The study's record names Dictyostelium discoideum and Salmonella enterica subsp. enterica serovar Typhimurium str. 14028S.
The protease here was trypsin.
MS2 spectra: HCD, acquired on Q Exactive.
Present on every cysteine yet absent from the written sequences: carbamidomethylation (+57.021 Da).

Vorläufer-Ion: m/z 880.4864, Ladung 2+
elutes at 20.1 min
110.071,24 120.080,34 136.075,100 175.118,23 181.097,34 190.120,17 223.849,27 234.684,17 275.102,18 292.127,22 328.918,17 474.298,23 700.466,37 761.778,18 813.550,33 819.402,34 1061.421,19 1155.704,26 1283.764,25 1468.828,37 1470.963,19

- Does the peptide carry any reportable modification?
  Nope.

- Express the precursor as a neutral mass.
  By the relation M = (m/z − 1.00728) × 2, M is 1758.958 Da.

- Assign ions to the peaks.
  175.118 is y1 +R; 474.298 is y4 +SLV; 700.466 is y6 +LL; 813.550 is y7 +I; 1155.704 is y10 +NDI; 1283.764 is y11 +Q; 1468.828 is y13 +GQ; 292.127 is b2 +YQ; 275.102 is b2-17; 136.075 is imm. Y

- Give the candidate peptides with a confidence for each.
  YQGQQNDIILLSLVR
Match confidence: very strong

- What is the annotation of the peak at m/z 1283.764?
  m/z 1283.764 is assigned as y11, that is, the last 11 residues (QNDIILLSLVR), charge 1+.